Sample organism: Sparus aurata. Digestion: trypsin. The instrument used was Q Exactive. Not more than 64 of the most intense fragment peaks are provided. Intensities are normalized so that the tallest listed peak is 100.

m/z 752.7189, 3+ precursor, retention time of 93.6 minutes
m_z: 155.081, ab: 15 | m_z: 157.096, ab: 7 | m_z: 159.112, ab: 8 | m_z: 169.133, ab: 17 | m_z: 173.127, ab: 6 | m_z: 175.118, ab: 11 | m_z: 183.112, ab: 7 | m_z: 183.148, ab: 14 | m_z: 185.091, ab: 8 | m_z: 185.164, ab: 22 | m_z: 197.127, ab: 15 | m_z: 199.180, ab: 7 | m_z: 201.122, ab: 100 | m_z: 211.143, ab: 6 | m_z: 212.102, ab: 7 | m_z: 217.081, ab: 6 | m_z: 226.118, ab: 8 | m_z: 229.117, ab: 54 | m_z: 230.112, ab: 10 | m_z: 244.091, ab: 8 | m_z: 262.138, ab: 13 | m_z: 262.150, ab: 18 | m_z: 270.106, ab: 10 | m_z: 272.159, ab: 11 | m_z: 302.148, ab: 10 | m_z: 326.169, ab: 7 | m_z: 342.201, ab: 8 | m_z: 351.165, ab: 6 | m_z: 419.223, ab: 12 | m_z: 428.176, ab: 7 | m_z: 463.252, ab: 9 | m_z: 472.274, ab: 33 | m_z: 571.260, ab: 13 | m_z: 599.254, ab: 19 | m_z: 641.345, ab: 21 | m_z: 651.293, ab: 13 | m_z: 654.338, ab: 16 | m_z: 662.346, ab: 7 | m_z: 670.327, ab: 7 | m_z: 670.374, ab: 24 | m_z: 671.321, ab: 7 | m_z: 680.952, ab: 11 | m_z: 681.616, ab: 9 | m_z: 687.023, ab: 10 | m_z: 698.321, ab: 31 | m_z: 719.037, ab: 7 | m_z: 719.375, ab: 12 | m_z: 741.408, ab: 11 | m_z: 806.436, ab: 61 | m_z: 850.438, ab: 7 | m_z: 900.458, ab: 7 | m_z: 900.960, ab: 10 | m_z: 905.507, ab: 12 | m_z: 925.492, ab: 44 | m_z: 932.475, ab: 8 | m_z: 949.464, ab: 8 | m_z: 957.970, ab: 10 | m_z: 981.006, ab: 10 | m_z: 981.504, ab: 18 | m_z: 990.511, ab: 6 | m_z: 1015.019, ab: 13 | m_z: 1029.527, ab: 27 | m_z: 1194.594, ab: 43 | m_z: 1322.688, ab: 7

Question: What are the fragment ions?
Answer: 262.138 (y2 +DK) | 472.274 (y4 +PI) | 670.374 (y6 +PT) | 741.408 (y7 +A) | 925.492 (y9 +PS) | 463.252 (y9(2+)) | 1194.594 (y12 +PGD) | 1322.688 (y13 +K) | 900.458 (y17(2+)) | 957.970 (y18(2+) +D) | 229.117 (b2 +DI) | 342.201 (b3 +I) | 949.464 (y18-17(2+)) | 201.122 (a2) | 270.106 (internal PGD) | 326.169 (internal PID) | 900.960 (y17(2+) 13C)

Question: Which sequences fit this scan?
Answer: DIIDTQTFKPGDPSAPTPIDK - 0.99

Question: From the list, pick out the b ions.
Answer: b2 and b3.